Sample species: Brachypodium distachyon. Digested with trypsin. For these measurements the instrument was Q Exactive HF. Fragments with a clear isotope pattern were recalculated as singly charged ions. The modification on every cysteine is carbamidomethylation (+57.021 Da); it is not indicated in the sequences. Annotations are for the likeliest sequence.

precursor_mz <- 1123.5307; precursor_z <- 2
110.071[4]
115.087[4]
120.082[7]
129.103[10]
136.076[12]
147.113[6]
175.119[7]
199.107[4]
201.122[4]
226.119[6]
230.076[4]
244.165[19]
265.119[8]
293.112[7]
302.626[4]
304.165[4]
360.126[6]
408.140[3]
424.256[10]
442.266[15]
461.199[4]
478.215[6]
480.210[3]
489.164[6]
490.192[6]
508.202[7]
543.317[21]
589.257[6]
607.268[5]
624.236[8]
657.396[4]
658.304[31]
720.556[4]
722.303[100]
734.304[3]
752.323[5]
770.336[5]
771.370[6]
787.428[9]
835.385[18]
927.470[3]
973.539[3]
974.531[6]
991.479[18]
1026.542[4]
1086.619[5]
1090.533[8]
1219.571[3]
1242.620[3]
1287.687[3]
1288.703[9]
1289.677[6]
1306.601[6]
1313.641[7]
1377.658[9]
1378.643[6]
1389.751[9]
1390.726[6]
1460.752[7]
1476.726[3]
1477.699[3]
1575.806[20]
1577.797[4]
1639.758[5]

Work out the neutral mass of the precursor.
It is 2245.047 Da, since (m/z − 1.00728) × 2 gives that value.

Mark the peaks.
147.113 y1, 478.215 y4, 722.303 y6, 835.385 y7, 991.479 y9, 1090.533 y10, 1219.571 y11, 1306.601 y12, 1377.658 y13, 1476.726 y14, 508.202 b5, 607.268 b6, 770.336 b7, 129.103 y1-H2O, 658.304 y6-CH4SO, 1026.542 y10-CH4SO, 1242.620 y12-CH4SO, 490.192 b5-H2O, 589.257 b6-H2O, 752.323 b7-H2O, 480.210 a5, 304.165 int GFV, 489.164 int PM(ox)DE, 120.082 imm. F, 136.076 imm. Y

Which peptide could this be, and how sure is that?
1. TSDGFVYVASEVGVIPM(ox)DESK | 99%

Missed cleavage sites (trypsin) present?
Count: 0.

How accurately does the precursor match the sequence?
Error +0.4 ppm vs. calculated m/z 1123.5303.